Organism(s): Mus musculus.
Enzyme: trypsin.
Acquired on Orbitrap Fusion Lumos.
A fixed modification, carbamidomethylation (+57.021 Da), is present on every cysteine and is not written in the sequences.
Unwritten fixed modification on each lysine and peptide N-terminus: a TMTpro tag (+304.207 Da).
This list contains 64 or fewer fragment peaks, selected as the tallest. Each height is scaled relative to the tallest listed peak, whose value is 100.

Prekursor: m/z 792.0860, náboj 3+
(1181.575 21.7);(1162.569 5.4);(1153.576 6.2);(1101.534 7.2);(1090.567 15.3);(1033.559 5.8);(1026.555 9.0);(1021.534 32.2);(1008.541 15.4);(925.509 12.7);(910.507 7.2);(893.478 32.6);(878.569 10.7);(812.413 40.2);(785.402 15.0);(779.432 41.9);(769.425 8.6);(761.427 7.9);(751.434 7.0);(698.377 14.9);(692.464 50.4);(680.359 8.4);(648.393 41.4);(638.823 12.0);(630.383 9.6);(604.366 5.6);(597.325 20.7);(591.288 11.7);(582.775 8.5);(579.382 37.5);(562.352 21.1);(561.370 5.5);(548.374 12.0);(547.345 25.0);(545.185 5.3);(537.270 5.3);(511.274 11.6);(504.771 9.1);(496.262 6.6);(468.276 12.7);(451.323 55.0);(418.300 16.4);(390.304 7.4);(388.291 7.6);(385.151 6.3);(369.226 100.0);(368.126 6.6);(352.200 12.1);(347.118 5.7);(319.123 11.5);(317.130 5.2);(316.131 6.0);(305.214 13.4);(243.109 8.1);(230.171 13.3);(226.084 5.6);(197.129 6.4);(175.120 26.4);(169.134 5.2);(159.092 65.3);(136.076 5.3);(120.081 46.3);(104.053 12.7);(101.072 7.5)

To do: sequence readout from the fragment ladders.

The precursor, m/z 792.0860 with charge state 3+, has neutral mass 2373.236 Da.

y ions, from the C-terminus, starting at water plus a proton (19.018):
y1 451.323: +432.305 = K(+304.21)
y2 579.382: +128.059 = Q
y3 692.464: +113.082 = L/I
y5 878.569: +186.105 = perhaps S + V (order unknown)
What remains between the final y ion and the whole peptide (MH+)? 1495.67 = a gap, left open

b-ion series, N-terminus onward, starting at 1.007 (a proton):
b1 418.300: +417.293 = L/I with the terminal +304.21
b2 547.345: +129.045 = E
b3 648.393: +101.048 = T
b4 779.432: +131.039 = M
b5 893.478: +114.046 = N
b6 1021.534: +128.056 = Q
b7 1181.575: +160.041 = C(+57.02)

From b 1181.575, y 878.569 and the neutral mass: 315.11 = perhaps E + W (order unknown)

Partial sequence: LETMNQC[315.11 Da][186.105 Da]LQK. L = Leu or Ile.

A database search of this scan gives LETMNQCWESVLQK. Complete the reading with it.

315.11: WE, 315.122 by calculation
186.105: SV, 186.100 by calculation
Its calculated mass is 2373.232 Da, and the precursor gives 2373.236.

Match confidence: near certain, 99%
What each peak is: 451.323: y1; 579.382: y2; 692.464: y3; 878.569: y5; 418.300: b1; 547.345: b2; 648.393: b3; 779.432: b4; 893.478: b5; 1021.534: b6; 1181.575: b7; 561.370: y2-H2O; 562.352: y2-NH3; 630.383: b3-H2O; 761.427: b4-H2O; 390.304: a1; 751.434: a4; 1153.576: a7; 243.109: internal NQ; 316.131: internal WE; 319.123: internal CW-CO; 347.118: internal CW; 101.072: immonium Q; 104.053: immonium M; 159.092: immonium W; 305.214: tag ion
Further peaks fit a co-eluting peptide: YETNLTFVGCVGMLDPPR (3+, m/z 791.74): 175.120: y1; 369.226: y3; 597.325: b2; 698.377: b3; 785.402: y7; 812.413: b4; 1026.555: b6